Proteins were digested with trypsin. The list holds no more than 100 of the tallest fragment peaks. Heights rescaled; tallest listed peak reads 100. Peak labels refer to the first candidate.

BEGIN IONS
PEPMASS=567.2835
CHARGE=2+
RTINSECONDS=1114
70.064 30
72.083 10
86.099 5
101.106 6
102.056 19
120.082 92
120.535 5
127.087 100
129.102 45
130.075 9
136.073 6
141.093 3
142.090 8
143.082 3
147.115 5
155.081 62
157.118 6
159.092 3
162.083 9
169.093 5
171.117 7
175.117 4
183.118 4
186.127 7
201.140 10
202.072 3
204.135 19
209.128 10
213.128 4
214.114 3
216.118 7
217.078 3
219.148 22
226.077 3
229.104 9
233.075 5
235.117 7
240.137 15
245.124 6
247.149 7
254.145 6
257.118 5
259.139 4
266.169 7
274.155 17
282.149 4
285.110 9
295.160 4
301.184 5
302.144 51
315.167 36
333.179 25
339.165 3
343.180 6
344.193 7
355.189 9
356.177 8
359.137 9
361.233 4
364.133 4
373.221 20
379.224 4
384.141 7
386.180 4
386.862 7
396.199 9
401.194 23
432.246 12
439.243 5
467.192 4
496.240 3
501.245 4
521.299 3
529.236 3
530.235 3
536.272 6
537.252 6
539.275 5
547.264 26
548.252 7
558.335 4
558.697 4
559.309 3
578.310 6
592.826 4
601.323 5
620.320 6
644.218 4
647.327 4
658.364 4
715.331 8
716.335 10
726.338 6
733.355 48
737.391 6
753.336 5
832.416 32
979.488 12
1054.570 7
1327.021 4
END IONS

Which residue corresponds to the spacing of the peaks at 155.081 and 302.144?
The gap amounts to 147.063; the matching residue is phenylalanine (F) at residue mass 147.068.

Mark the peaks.
a2 = 127.09, F immonium = 120.08, b2 = 155.08, b3 = 302.14, y6 = 733.36, y1-H2O = 129.10, y3-H2O = 315.17, y7 = 832.42, P immonium = 70.06, y5 = 547.26, y3 = 333.18, int FV-CO = 219.15, E immonium = 102.06, y2 = 204.14, a3 = 274.16, y4 = 432.25, y8 = 979.49, y6-NH3 = 716.34, V immonium = 72.08, y6-H2O = 715.33, y2-H2O = 186.13, int FVWD = 548.25, int PFV = 344.19, int FV = 247.15, int PF = 245.12, K immonium = 101.11, y1 = 147.12, W immonium = 159.09, y5-NH3 = 530.24

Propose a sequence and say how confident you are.
GPFVWDVEGK
Assignment confidence: 0.99
Other contenders: none close

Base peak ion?
The annotation at m/z 127.087 is a2, which stands for the first 2 residues (GP), charge 1+, minus CO.

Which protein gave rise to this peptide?
Ornithine aminotransferase, mitochondrial (410582, A0A7M7IW91), residues 56 to 65.

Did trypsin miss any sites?
No, none.